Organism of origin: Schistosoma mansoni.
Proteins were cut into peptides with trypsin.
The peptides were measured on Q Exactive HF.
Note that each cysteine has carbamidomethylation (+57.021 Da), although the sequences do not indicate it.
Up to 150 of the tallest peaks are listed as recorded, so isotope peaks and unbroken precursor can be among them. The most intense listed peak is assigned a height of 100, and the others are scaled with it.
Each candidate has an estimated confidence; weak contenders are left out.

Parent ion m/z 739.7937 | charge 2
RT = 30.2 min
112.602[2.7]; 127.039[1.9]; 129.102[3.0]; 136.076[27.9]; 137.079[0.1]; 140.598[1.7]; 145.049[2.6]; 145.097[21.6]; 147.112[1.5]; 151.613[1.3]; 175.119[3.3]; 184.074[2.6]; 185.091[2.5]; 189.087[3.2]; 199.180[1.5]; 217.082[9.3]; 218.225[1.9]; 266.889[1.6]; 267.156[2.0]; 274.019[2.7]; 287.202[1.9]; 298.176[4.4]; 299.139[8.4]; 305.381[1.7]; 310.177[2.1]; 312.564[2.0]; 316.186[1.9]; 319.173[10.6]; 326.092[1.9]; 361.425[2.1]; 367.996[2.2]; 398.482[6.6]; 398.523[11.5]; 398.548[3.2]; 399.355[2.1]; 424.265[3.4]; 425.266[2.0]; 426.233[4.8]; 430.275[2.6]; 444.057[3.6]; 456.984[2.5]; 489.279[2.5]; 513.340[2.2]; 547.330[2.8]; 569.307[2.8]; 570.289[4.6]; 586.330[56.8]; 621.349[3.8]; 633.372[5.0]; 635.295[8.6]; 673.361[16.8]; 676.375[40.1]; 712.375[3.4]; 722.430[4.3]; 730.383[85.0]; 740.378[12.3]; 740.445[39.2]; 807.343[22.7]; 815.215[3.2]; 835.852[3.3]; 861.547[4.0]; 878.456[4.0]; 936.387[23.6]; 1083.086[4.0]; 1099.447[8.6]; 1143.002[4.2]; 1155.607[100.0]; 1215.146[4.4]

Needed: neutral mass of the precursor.
It comes to 1477.573 Da, via (m/z − 1.00728) × 2.

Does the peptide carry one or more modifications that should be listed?
Negative.

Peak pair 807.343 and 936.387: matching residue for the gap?
Here the gap is 129.044, a match for glutamate (E) with its residue mass of 129.043.

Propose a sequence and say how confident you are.
SEYYEGDNSCVR
Confidence: very strong, 99%
Alternative assignments: none close

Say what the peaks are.
imm(Y) at 136.076 | imm(Y) isotope at 137.079 | y1 at 175.119 | a2 at 189.087 | b2 at 217.082 | y5 at 635.295 | y7 at 807.343 | y8 at 936.387 | y9 at 1099.447

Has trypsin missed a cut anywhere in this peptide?
It has none.

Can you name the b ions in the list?
b2.